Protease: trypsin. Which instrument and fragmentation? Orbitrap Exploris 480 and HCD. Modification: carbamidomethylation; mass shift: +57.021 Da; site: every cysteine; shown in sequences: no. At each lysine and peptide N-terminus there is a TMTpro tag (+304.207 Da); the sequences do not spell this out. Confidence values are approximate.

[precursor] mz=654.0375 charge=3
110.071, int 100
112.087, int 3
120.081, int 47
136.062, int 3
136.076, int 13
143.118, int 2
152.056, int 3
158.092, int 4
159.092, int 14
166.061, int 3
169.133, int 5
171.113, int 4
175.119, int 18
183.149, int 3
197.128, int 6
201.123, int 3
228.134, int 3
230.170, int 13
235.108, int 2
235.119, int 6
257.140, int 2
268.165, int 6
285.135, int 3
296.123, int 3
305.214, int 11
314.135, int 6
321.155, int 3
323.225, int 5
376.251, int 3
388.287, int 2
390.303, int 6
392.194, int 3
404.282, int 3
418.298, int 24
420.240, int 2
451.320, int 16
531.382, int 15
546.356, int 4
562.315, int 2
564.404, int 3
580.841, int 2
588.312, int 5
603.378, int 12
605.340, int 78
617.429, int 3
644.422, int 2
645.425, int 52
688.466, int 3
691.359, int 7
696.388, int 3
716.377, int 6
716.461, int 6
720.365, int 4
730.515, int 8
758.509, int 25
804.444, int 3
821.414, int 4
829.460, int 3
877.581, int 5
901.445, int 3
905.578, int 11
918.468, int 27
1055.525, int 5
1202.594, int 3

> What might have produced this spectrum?
LLNIFHPTDPVAYR (confidence 0.99)

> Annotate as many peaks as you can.
110.071 [immonium H], 605.340 [y(5)], 645.425 [b(3)], 120.081 [immonium F], 918.468 [y(8)], 758.509 [b(4)], 418.298 [b(1)], 175.119 [y(1)], 531.382 [b(2)], 136.076 [immonium Y], 905.578 [b(5)], 305.214 [whole tag], 730.515 [a(4)], 314.135 [int PTD], 235.119 [int HP], 268.165 [int PVA], 197.128 [int PV], 390.303 [a(1)], 1055.525 [y(9)], 877.581 [a(5)], 169.133 [int PV-CO], 588.312 [y(5)-NH3], 821.414 [y(7)], 158.092 [y(1)-NH3], 171.113 [int VA], 720.365 [y(6)], 321.155 [y(2)-NH3], 228.134 [int LN], 617.429 [a(3)], 392.194 [y(3)-NH3], 901.445 [y(8)-NH3], 285.135 [int FH], 1202.594 [y(10)], 112.087 [immonium R-NH3], 296.123 [int PTD-H2O], 143.118 [int VA-CO], 235.108 [int AY], 257.140 [int FH-CO]